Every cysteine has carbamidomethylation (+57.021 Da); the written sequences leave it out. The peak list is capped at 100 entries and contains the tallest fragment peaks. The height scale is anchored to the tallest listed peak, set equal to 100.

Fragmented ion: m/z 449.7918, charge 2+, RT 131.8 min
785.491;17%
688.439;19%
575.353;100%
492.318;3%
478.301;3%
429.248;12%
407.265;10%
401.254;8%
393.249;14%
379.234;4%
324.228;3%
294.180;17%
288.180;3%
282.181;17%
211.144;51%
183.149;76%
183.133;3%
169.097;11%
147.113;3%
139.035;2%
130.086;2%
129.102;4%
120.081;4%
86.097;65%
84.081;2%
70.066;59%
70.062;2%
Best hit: LPLPALFK
Estimated confidence: very strong, 99%
Mods: none
Precursor mass error: +0.3 ppm
Matched intensity: 97%
Peak annotations: 575.35 -> y5+, 183.15 -> a2+, 86.10 -> immonium L/I, 70.07 -> immonium P, 211.14 -> b2+, 688.44 -> y6+, 785.49 -> y7+, 294.18 -> y2+, 282.18 -> int(LPA), 393.25 -> y7++, 429.25 -> int(PALF), 169.10 -> int(PA), 407.27 -> y3+, 379.23 -> int(PLPA), 129.10 -> y1-H2O+, 120.08 -> immonium F, 147.11 -> y1+, 492.32 -> b5+, 478.30 -> y4+, 324.23 -> b3+, 288.18 -> y5++, 84.08 -> immonium K-NH3, 130.09 -> y1-NH3+

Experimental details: The digest was prepared with trypsin. Acquisition instrument: Q Exactive Plus.